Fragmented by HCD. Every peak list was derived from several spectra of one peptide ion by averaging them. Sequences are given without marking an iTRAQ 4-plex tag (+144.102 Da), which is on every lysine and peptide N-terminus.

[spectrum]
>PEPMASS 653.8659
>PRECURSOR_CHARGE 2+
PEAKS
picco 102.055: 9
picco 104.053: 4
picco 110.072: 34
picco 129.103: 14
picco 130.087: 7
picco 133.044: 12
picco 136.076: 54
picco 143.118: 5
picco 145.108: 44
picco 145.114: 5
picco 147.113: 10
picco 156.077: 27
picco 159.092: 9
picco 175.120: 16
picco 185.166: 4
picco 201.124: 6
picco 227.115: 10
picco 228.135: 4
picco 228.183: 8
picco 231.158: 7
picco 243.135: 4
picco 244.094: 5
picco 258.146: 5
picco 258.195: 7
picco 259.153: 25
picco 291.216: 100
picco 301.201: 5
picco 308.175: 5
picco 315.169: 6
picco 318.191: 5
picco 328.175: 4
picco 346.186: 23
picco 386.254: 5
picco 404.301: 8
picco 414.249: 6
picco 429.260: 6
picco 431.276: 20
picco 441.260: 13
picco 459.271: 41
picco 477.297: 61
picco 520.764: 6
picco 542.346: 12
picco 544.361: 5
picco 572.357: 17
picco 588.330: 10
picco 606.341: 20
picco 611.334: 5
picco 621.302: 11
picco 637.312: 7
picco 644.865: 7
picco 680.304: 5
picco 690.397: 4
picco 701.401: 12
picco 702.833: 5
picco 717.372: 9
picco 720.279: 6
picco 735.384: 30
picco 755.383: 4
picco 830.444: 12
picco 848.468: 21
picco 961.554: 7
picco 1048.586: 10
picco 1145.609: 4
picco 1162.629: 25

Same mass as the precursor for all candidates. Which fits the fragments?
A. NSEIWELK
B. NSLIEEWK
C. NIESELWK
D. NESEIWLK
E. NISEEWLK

Pick B, NSLIEEWK. Matching b and y ions: 7 for A, 13 for B, 7 for C, 5 for D and 8 for E.

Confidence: 99%
Ion assignments:
291.216,y1
477.297,y2
145.108,tag ion
459.271,b3
735.384,y4
259.153,b1
346.186,b2
848.468,y5
606.341,y3
431.276,a3
572.357,b4
441.260,b3-18
830.444,b6
701.401,b5
1048.586,y7
588.330,y3-18
717.372,y4-18
159.092,imm. W
102.055,imm. E
961.554,y6
231.158,a1
644.865,p-18(2+)
201.124,internal SL
318.191,a2
544.361,a4
243.135,internal IE
328.175,b2-18